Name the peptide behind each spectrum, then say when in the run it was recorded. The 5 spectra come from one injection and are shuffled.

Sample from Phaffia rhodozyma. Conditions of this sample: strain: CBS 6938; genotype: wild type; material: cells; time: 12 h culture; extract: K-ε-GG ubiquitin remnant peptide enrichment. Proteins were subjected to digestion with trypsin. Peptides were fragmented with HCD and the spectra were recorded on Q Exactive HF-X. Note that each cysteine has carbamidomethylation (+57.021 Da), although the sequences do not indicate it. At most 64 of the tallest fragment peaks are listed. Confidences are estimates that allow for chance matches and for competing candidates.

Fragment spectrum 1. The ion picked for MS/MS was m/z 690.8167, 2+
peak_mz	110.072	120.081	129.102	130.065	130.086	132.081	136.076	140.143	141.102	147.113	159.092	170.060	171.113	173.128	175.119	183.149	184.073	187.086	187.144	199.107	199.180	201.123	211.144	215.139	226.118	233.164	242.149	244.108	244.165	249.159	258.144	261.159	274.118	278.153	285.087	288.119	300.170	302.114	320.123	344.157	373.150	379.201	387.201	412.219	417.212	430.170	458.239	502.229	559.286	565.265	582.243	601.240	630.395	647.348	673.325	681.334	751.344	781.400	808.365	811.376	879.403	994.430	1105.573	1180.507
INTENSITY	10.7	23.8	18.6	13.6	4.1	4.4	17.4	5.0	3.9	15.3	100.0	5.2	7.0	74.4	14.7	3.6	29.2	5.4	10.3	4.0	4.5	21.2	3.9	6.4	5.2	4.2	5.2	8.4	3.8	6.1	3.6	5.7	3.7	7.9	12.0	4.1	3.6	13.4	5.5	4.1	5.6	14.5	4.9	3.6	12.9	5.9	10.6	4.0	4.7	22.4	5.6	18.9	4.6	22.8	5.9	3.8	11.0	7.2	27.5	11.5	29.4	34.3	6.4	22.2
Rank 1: SLWDAGWGETMK
ID confidence: almost certain
What each peak is:
y1	147.113
y2	278.153
y3	379.201
y5	565.265
y6	751.344
y7	808.365
y8	879.403
y9	994.430
y10	1180.507
b2	201.123
b3	387.201
b4	502.229
y1-H2O	129.102
y1-NH3	130.086
y10-NH3++	582.243
a2	173.128
int(GW)	244.108
int(WD-CO)	274.118
int(GET)	288.119
int(LW)	300.170
int(WD)	302.114
int(WDA)	373.150
int(WDAG)	430.170
immonium W	159.092
Retention time: 85.7 min

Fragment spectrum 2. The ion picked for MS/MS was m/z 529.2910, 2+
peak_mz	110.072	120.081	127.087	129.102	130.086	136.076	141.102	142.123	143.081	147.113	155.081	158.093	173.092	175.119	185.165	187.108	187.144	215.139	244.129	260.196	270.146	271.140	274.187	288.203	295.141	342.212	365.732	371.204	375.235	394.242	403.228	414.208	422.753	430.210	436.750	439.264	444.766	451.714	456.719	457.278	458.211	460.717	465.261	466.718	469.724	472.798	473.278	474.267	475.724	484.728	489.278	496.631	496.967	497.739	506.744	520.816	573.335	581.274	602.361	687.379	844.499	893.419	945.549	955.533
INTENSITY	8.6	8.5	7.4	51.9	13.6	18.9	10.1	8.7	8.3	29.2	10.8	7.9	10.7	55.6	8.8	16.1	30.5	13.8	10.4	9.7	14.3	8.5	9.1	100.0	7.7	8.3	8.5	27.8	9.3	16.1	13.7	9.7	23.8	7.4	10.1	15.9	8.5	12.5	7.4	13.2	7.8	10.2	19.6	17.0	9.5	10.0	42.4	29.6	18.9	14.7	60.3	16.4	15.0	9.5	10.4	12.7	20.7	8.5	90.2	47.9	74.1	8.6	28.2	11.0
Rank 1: AGK(gg)NVADLR
ID confidence: almost certain
What each peak is:
y1	175.119
y2	288.203
y3	403.228
y4	474.267
y5	573.335
y6	687.379
y7++	465.261
b3	371.204
y1-NH3	158.093
int(GK(gg)N)	414.208
Retention time: 20.0 min

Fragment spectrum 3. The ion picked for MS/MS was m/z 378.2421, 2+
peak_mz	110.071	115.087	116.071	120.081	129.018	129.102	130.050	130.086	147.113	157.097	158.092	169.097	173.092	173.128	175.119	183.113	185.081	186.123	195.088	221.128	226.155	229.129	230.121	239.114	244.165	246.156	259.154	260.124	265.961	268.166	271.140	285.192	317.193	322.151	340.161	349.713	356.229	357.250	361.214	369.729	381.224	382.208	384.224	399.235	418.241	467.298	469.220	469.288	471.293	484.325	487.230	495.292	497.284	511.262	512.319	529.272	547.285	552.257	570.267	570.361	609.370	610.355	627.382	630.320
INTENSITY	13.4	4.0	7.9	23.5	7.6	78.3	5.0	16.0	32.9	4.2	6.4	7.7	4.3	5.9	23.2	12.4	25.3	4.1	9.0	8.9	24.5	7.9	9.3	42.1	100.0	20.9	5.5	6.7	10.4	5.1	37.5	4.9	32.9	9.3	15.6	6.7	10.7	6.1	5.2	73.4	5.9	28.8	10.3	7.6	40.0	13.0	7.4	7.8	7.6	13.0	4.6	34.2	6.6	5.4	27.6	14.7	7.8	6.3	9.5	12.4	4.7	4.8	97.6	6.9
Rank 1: KGVNLPK
ID confidence: almost certain
What each peak is:
y1	147.113
y2	244.165
y3	357.250
y4	471.293
y5	570.361
y6	627.382
b2	186.123
b3	285.192
b4	399.235
b5	512.319
b6	609.370
y1-H2O	129.102
y1-NH3	130.086
y2-H2O	226.155
y6-NH3	610.355
b2-NH3	169.097
b3-NH3	268.166
b4-H2O	381.224
b4-NH3	382.208
b5-NH3	495.292
a5	484.325
precursor-NH3++	369.729
int(GV)	157.097
int(GVN)	271.140
int(GVNL)	384.224
Retention time: 16.3 min

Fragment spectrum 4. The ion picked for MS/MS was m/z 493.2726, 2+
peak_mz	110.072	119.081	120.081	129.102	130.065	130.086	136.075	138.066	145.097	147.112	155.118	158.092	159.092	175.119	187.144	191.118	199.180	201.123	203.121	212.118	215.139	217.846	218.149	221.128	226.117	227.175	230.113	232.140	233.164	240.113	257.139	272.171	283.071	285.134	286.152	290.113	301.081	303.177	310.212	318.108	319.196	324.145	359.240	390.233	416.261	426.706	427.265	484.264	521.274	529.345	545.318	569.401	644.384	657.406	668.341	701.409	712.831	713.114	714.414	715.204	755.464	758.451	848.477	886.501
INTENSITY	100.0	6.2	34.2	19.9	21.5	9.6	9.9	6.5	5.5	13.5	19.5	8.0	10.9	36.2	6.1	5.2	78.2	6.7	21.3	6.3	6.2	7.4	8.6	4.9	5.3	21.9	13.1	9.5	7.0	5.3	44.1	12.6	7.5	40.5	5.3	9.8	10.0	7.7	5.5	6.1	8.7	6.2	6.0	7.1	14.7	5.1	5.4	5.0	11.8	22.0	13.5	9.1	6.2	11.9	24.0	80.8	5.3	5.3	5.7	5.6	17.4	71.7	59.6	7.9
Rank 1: HFGVWLAR
ID confidence: almost certain
What each peak is:
y1	175.119
y3	359.240
y4	545.318
y5	644.384
y6	701.409
y7	848.477
b2	285.134
y1-NH3	158.092
b3-H2O	324.145
a2	257.139
precursor-H2O++	484.264
int(VW)	286.152
immonium H	110.072
immonium F	120.081
immonium W	159.092
Retention time: 63.1 min

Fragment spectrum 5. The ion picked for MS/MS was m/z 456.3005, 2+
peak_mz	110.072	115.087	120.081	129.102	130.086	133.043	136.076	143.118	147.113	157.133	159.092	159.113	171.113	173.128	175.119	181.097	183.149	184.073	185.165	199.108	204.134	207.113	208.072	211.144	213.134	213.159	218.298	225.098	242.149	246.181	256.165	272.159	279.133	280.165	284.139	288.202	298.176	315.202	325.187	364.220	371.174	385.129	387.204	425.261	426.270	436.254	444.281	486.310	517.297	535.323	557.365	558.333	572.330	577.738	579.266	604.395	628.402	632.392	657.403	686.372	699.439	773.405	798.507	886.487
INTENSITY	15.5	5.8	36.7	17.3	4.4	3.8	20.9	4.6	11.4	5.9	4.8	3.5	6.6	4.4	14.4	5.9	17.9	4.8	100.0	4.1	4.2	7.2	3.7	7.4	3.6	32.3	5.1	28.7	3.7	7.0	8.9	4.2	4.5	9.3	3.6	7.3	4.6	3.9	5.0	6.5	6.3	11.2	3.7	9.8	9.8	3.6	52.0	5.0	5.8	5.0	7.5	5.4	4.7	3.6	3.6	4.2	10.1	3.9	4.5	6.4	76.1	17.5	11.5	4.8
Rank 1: IVAALPTVK
ID confidence: almost certain
What each peak is:
y1	147.113
y2	246.181
y4	444.281
y5	557.365
y6	628.402
y7	699.439
y8	798.507
b2	213.159
y1-H2O	129.102
y1-NH3	130.086
y4-H2O	426.270
a2	185.165
int(VA-CO)	143.118
int(VA)	171.113
int(PT-H2O)	181.097
int(LP-CO)	183.149
int(PT)	199.108
int(LP)	211.144
int(VAA)	242.149
int(AAL)	256.165
int(PTV-H2O)	280.165
int(PTV)	298.176
Retention time: 56.3 min